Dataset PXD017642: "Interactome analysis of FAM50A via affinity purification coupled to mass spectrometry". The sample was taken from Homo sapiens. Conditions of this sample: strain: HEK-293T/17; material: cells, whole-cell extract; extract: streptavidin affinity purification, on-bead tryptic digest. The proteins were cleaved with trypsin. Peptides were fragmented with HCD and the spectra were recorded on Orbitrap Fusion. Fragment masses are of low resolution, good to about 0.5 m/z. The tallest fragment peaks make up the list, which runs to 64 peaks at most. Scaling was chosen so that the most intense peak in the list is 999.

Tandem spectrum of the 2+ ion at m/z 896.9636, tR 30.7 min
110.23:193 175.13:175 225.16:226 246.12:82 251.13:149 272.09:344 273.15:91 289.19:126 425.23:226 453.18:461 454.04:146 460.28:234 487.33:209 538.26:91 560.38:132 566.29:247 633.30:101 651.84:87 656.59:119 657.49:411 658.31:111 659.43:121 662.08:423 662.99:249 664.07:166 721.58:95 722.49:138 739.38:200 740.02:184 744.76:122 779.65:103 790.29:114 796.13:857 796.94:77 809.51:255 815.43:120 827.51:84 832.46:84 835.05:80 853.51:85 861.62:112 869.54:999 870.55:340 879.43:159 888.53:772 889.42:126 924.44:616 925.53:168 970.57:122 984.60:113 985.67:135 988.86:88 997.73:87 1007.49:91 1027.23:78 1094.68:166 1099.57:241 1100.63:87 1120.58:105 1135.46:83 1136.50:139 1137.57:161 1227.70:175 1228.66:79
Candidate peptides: {"SDLHIKDDPDGIPSKR": "firm"}
Modified residues: none
Theoretical neutral mass: 1791.9115 Da
Error: +0.6 ppm
Backbone bonds with an ion: 10 of 15
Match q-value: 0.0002
Protein: Zinc finger MIZ domain-containing protein 1 (ZMIZ1, Q9ULJ6)
Residues: 829-844
Observed mass: 1791.913 Da
Peak annotations: 110.23 [imm. H], 175.13 [y1 or a2], 425.23 [a4], 453.18 [b4], 454.04 [b4 isotope], 487.33 [y4], 538.26 [a5], 566.29 [b5], 657.49 [y6], 658.31 [y6 isotope], 662.08 [y12-H2O^2], 739.38 [y13^2], 796.13 [y14^2], 809.51 [b7], 853.51 [y15^2], 869.54 [y8], 870.55 [y8 isotope], 924.44 [b8], 925.53 [b8 isotope], 984.60 [y9], 1099.57 [y10], 1100.63 [y10 isotope], 1136.50 [b10], 1227.70 [y11], 1228.66 [y11 isotope]